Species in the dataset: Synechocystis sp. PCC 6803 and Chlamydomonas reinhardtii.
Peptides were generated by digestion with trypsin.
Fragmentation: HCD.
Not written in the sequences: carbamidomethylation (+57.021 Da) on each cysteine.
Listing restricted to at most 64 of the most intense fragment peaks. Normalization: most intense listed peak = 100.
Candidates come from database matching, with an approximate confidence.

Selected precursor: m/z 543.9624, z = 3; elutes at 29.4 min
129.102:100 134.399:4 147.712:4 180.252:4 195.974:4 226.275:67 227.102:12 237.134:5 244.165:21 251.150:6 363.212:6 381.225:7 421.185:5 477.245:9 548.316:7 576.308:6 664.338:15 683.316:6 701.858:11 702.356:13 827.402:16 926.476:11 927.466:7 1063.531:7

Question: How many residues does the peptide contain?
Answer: The peptide is 14 residues long.

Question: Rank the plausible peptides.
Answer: VKPEIHVYPADHPK
Confidence: very strong
Next best: none

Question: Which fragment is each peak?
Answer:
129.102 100 y(1)-H2O
134.399 4 ?
147.712 4 ?
180.252 4 ?
195.974 4 ?
226.275 67 ?
227.102 12 ?
237.134 5 ?
244.165 21 y(2)
251.150 6 ?
363.212 6 y(3)-H2O
381.225 7 y(3)
421.185 5 internal-PADH
477.245 9 internal-PEIH
548.316 7 ?
576.308 6 ?
664.338 15 y(6)
683.316 6 ?
701.858 11 y(12) 2+
702.356 13 y(12) 2+ 13C
827.402 16 y(7)
926.476 11 y(8)
927.466 7 ?
1063.531 7 y(9)

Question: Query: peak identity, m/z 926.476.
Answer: The peak at m/z 926.476 is y(8): the last 8 residues (VYPADHPK), charge 1+.

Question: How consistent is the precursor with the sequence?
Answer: Expected m/z 543.9631; deviation -1.3 ppm.

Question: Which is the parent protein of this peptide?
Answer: Uncharacterized protein (CHLRE_06g300800v5, A8INR7, Chlamydomonas reinhardtii), residues 102 to 115.

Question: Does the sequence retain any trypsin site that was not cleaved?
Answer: Zero.